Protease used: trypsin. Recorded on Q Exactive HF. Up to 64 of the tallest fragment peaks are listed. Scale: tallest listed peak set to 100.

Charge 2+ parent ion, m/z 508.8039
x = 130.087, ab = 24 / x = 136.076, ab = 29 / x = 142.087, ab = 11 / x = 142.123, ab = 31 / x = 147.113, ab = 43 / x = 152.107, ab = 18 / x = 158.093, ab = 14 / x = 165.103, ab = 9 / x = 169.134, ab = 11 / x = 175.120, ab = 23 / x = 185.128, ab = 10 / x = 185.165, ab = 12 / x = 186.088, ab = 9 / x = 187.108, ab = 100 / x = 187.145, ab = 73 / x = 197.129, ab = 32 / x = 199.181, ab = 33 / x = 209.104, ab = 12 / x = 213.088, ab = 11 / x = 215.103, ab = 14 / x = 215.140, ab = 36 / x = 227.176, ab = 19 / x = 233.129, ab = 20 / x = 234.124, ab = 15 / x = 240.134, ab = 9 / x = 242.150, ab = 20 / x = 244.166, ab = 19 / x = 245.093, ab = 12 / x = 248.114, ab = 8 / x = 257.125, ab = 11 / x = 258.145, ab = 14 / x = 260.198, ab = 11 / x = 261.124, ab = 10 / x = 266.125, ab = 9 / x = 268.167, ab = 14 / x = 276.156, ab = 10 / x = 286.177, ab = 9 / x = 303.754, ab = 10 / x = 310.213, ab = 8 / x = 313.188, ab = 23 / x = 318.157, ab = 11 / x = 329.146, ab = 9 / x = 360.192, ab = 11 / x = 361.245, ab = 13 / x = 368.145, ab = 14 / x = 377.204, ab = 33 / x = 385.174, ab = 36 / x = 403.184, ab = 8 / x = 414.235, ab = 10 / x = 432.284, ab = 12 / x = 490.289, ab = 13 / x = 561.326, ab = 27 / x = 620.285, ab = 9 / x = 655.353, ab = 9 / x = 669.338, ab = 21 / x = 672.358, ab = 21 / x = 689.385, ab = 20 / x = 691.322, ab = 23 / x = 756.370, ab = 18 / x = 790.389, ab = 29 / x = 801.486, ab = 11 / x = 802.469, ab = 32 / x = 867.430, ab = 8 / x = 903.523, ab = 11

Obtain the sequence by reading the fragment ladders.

A precursor at m/z 508.8039 with charge 2+ means a neutral mass of 1015.593 Da.

Starting from water plus a proton (19.018), the y series reads from the C-terminus:
y1 147.113: +128.095 = K
y2 276.156: +129.043 = E
y3 377.204: +101.048 = T
y4 490.289: +113.085 = L/I
y5 561.326: +71.037 = A
y6 689.385: +128.059 = Q
y7 802.469: +113.084 = L/I
y8 903.523: +101.054 = T
Subtract the last y ion from the whole peptide (MH+): 113.08 = L/I

The peptide that matches is LTLQALTEK, with a calculated mass of 1015.591 Da. The steps do not tell L from I, so the letters chosen there are not shown by the ladders.

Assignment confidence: 0.99
Peak assignments:
187.145	a2
147.113	y1
215.140	b2
377.204	y3
802.469	y7
197.129	b2-H2O
561.326	y5
130.087	y1-NH3
313.188	int LQA
672.358	y6-NH3
689.385	y6
268.167	int ALT-H2O
258.145	y2-H2O
490.289	y4
903.523	y8
276.156	y2
414.235	int TLQA
286.177	int ALT
310.213	b3-H2O